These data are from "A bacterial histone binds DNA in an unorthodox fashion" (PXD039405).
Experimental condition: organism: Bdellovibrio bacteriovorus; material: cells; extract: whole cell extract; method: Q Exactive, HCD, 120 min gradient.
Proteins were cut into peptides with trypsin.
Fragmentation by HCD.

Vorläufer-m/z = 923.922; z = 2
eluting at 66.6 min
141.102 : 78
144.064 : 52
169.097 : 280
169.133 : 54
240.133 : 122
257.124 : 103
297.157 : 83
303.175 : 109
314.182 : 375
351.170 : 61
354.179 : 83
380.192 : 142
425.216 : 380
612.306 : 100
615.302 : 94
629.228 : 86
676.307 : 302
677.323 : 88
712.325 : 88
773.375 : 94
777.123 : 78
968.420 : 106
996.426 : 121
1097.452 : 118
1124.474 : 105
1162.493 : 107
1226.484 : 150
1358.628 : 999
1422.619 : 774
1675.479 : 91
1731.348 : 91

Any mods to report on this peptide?
Yes, this peptide has oxidation on M13.

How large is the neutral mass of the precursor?
1845.829 Da, the result of (m/z minus 1.00728) times 2.

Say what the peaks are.
| m/z | ion |
|---|---|
| 303.175 | y2 |
| 676.307 | y5 |
| 968.420 | y7 |
| 1097.452 | y8 |
| 1226.484 | y9 |
| 1422.619 | y11 |
| 169.097 | b2 |
| 240.133 | b3 |
| 297.157 | b4 |
| 425.216 | b5 |
| 612.306 | y5-CH4SO |
| 1162.493 | y9-CH4SO |
| 141.102 | a2 |
| 257.124 | internal AGQ |
| 354.179 | internal AGQP |

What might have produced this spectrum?
1. PAAGQPVEEYEPM[Oxidation]EQR: 99%

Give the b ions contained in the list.
b2, b3, b4 and b5.

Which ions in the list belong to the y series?
y2, y5, y7, y8, y9 and y11.